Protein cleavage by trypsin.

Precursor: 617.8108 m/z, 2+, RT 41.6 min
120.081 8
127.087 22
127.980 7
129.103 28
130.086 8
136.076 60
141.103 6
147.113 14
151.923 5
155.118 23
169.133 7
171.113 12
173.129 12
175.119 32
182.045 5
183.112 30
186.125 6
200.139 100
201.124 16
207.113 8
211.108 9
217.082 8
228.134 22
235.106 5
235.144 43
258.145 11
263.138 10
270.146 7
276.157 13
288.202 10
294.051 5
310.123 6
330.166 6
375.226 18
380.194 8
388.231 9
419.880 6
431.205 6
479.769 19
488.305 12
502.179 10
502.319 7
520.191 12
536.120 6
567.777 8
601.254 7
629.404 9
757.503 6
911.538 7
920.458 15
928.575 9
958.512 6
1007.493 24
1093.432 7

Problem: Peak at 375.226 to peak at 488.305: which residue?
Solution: Measured gap 113.079 versus residue mass 113.084: a match to leucine or isoleucine (L/I).

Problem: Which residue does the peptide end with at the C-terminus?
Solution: That is lysine (K).

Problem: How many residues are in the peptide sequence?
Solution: It has 11 residues.

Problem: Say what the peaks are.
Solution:
147.113: y1+ +K
276.157: y2+ +E
375.226: y3+ +V
488.305: y4+ +I
920.458: y8+
1007.493: y9+ +S
228.134: b2+ +NL
129.103: y1-H2O+
130.086: y1-NH3+
258.145: y2-H2O+
211.108: b2-NH3+
601.254: b6-NH3+
200.139: a2+
330.166: int. SEI

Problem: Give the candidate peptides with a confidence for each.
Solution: NLSDTSEIVEK
Estimated probability: 99%